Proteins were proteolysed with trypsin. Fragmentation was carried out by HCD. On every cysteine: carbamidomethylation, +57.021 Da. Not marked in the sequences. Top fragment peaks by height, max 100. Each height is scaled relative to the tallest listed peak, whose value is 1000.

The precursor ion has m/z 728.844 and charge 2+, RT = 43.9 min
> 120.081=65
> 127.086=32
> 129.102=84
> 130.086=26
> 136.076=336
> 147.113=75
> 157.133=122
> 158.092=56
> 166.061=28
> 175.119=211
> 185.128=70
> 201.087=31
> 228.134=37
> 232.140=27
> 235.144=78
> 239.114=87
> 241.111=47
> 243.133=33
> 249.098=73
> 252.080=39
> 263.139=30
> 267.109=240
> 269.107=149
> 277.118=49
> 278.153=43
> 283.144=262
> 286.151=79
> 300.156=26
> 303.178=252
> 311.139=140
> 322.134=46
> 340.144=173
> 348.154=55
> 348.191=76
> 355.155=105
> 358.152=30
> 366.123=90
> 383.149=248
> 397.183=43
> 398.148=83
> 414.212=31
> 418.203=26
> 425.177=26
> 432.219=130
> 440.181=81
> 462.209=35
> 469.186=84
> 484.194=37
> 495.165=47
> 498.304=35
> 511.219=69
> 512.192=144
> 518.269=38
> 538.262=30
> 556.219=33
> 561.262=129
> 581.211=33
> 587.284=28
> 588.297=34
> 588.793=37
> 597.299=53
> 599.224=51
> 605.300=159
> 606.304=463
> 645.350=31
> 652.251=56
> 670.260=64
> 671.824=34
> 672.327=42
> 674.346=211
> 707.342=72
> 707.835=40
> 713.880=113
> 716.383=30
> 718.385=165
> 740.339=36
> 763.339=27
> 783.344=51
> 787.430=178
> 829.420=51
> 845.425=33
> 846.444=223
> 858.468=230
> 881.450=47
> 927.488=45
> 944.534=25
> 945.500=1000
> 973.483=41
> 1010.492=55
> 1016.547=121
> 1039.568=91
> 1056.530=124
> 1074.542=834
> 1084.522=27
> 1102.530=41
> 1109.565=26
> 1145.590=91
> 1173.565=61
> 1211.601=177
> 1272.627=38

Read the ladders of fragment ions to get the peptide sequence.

The neutral mass of the precursor (m/z 728.844, 2+) is 1455.673 Da.

y series, reading in from the C-terminus, initial value water plus a proton (19.018):
y1 175.119: +156.101 = R
y2 303.178: +128.059 = Q
y3 432.219: +129.041 = E
y4 561.262: +129.043 = E
y5 674.346: +113.084 = L/I
y6 787.430: +113.084 = L/I
y7 858.468: +71.038 = A
y8 945.500: +87.032 = S
y9 1074.542: +129.042 = E
y10 1211.601: +137.059 = H
Last y ion to MH+: 245.08 = possibly M + N

b series, N-terminal end first, starting from the mass of a proton (1.007):
b ion 383.149: +382.142 = an unread stretch
b ion 512.192: +129.043 = E
b ion 599.224: +87.032 = S
b ion 670.260: +71.036 = A
b ion 783.344: +113.084 = L/I

Partial sequence: [gap 245.08]HESALLEEQR. Mass does not tell L from I, so L stands for either.

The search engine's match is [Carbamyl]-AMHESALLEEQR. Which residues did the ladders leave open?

245.08: [Carbamyl]-AM, 245.083 by calculation
Total: 1455.678 Da calculated, 1455.673 Da from the precursor.

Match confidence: 99%
Ion assignments: y8 at 945.500, y9 at 1074.542, y10(2+) at 606.304, y2 at 303.178, b3 at 383.149, internal-HE at 267.109, y7 at 858.468, y1 at 175.119, y5 at 674.346, y6 at 787.430, y10 at 1211.601, internal-MH at 269.107, b4 at 512.192, y3 at 432.219, y4 at 561.262, y9-H2O at 1056.530, internal-AL-CO at 157.133, a3 at 355.155, internal-HE-CO at 239.114, internal-MHE at 398.148, y2-NH3 at 286.151, internal-HE-H2O at 249.098, internal-AL at 185.128, b6 at 670.260, b6-H2O at 652.251, y1-NH3 at 158.092, y10-H2O(2+) at 597.299, b7 at 783.344, b5 at 599.224, internal-MH-CO at 241.111, y8-H2O at 927.488, y11(2+)+i at 672.327, a4 at 484.194, y11(2+) at 671.824, internal-LE at 243.133, b5-H2O at 581.211, y3-H2O at 414.212, internal-HESA at 425.177
Likely also present: YFEAVQLSSQQR, 2+, precursor 728.36. Ions: b2 at 311.139, b3 at 440.181, b4 at 511.219, y4 at 518.269, y5 at 605.300, y6 at 718.385, y7 at 846.444, y9 at 1016.547, y10 at 1145.590